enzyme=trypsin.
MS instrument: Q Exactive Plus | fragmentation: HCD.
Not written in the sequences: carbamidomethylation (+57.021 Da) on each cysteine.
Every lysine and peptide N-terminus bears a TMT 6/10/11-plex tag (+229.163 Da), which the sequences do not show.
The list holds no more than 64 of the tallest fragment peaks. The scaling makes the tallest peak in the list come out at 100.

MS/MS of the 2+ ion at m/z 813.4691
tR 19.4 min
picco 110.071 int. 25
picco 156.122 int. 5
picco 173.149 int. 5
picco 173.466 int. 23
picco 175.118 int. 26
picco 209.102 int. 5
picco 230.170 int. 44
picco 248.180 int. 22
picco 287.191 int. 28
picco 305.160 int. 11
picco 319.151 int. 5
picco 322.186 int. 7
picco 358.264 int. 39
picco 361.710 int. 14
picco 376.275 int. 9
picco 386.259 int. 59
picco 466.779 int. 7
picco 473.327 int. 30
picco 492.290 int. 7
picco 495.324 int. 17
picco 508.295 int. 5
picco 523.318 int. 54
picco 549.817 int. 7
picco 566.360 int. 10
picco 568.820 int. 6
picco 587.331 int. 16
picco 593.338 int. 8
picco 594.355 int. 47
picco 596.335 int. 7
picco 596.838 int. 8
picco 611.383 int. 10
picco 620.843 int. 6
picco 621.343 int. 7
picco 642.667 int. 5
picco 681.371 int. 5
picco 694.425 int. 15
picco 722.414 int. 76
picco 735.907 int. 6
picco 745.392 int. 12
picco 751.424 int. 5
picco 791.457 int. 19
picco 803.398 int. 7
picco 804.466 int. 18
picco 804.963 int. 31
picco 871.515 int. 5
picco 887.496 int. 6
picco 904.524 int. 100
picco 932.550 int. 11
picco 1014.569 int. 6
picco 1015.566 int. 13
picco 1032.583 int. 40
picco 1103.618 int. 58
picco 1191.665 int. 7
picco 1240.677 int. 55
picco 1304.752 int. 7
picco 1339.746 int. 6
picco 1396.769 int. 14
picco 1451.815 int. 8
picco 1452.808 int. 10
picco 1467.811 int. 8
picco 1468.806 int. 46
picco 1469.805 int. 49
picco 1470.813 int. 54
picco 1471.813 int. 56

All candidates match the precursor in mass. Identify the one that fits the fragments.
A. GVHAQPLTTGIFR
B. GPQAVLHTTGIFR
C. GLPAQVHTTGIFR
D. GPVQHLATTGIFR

It's A: GVHAQPLTTGIFR. Matching b and y ions: 21 for A, 12 for B, 12 for C and 15 for D.

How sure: 0.99
Fragment assignments:
110.071  immonium H
175.118  y1
209.102  int. HA
230.170  whole tag
287.191  b1
305.160  y2-NH3
322.186  y2
358.264  a2
386.259  b2
466.779  b7^2
492.290  y4
495.324  a3
508.295  b8-H2O^2
523.318  b3
566.360  a4
587.331  b10-H2O^2
593.338  y5
594.355  b4
596.335  b10^2
596.838  b10^2 13C
620.843  y11^2
621.343  y11^2 13C
722.414  b5
804.466  prec-H2O^2
804.963  prec-H2O^2 13C
887.496  y8-NH3
904.524  y8
932.550  b7
1014.569  y9-H2O
1032.583  y9
1103.618  y10
1191.665  b10
1240.677  y11
1304.752  b11
1339.746  y12
1451.815  b12
1452.808  b12 13C